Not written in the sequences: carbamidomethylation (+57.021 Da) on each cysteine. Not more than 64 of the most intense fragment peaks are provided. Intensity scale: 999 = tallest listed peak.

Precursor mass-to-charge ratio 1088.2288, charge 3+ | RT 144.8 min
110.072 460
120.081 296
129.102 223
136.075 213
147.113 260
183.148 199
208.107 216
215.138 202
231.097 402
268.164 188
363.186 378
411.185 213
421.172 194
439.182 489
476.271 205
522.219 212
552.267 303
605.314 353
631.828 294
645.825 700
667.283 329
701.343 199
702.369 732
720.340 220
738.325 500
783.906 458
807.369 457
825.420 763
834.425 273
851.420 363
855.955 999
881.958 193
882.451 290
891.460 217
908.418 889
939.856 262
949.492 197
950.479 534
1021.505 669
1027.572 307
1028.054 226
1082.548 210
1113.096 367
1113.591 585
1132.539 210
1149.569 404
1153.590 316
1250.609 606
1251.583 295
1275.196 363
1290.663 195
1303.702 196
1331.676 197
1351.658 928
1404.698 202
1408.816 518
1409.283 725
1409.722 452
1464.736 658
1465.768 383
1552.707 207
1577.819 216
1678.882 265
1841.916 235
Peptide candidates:
#1 QPTELDALVFGHLYTILTTQLTSDELSEK (prob. 99%)
Modifications: none
Molecular formula: C146H232N34O50
Monoisotopic mass: 3261.6657 Da
Taxon: Mus musculus
Observed mass: 3261.665 Da
Stretches of unproven order: Q1-L13, S27-E28
Explained peaks:
m/z 147.113: y1
m/z 363.186: y3
m/z 476.271: y4
m/z 605.314: y5
m/z 720.340: y6
m/z 807.369: y7
m/z 908.418: y8
m/z 1021.505: y9
m/z 1149.569: y10
m/z 1250.609: y11
m/z 1351.658: y12
m/z 1464.736: y13
m/z 1577.819: y14
m/z 1678.882: y15
m/z 1841.916: y16
m/z 129.102: y1-H2O
m/z 1132.539: y10-NH3
m/z 208.107: b2-H2O
m/z 439.182: b4-NH3
m/z 552.267: b5-NH3
m/z 667.283: b6-NH3
m/z 738.325: b7-NH3
m/z 851.420: b8-NH3
m/z 949.492: b9-H2O
m/z 950.479: b9-NH3
m/z 1153.590: b11-H2O
m/z 1290.663: b12-H2O
m/z 645.825: b12-H2O++
m/z 1404.698: b13-NH3
m/z 702.369: b13-H2O++
m/z 783.906: b14-H2O++
m/z 834.425: b15-H2O++
m/z 891.460: b16-NH3++
m/z 1082.548: precursor-NH3+++
m/z 215.138: TI internal
m/z 231.097: TE internal
m/z 110.072: immonium H
m/z 120.081: immonium F
m/z 136.075: immonium Y

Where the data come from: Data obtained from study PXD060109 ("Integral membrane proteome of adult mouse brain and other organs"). The sample originates from Mus musculus. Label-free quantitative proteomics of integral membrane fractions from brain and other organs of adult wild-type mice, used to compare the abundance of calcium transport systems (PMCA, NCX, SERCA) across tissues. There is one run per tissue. Conditions of this sample: genotype: wild type; material: bladder; extract: integral membrane fraction (carbonate-extracted); time: adult. The digesting enzyme was trypsin.